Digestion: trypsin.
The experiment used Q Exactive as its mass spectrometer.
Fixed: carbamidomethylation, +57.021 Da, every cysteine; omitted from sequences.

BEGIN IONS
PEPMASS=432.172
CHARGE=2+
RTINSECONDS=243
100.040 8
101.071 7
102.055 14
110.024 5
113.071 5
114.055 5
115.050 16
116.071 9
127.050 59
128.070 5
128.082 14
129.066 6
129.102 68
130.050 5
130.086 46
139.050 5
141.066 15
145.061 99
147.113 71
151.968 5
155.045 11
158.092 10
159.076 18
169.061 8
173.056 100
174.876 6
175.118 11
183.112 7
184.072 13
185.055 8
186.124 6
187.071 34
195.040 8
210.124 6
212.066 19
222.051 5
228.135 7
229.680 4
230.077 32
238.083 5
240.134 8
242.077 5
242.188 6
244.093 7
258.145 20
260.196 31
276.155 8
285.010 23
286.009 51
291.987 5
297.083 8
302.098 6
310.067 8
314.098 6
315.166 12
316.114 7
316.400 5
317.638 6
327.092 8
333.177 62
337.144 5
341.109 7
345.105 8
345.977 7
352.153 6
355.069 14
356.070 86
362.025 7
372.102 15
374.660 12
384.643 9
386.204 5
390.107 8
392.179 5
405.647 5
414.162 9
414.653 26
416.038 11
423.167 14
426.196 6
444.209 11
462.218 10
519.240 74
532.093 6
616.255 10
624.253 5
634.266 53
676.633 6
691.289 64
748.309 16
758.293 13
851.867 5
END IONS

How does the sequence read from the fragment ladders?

A neutral mass of 862.329 Da follows from the precursor at m/z 432.172 with charge 2+.

y ions: C-terminus first, starting mass water plus a proton (19.018):
y1 147.113: +128.095 = K
y2 276.155: +129.042 = E
y3 333.177: +57.022 = G
y4 462.218: +129.041 = E
y5 519.240: +57.022 = G
y6 634.266: +115.026 = D
y7 691.289: +57.023 = G
y8 748.309: +57.020 = G
Last y ion to MH+: 115.03 = D

The b series goes from the N-terminus, and its starting value is a proton (1.007):
b2 173.056: +172.049 = a gap consistent with D + G
b3 230.077: +57.021 = G
b4 345.105: +115.028 = D

The match is the peptide DGGDGEGEK. Its calculated mass is 862.330 Da.

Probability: 0.99
Annotated peaks:
* 102.055 = imm. E
* 115.050 = int GG
* 129.102 = y(1)-H2O
* 130.086 = y(1)-NH3
* 145.061 = a(2)
* 147.113 = y(1)
* 155.045 = b(2)-H2O
* 159.076 = int GE-CO
* 169.061 = int GE-H2O
* 173.056 = b(2)
* 187.071 = int GE
* 212.066 = b(3)-H2O
* 230.077 = b(3)
* 244.093 = int GEG
* 258.145 = y(2)-H2O
* 276.155 = y(2)
* 302.098 = int DGE
* 315.166 = y(3)-H2O
* 316.114 = int EGE
* 317.638 = y(6)(2+)
* 327.092 = b(4)-H2O
* 333.177 = y(3)
* 337.144 = y(7)-H2O(2+)
* 345.105 = b(4)
* 374.660 = y(8)(2+)
* 423.167 = prec-H2O(2+)
* 444.209 = y(4)-H2O
* 462.218 = y(4)
* 519.240 = y(5)
* 616.255 = y(6)-H2O
* 634.266 = y(6)
* 691.289 = y(7)
* 748.309 = y(8)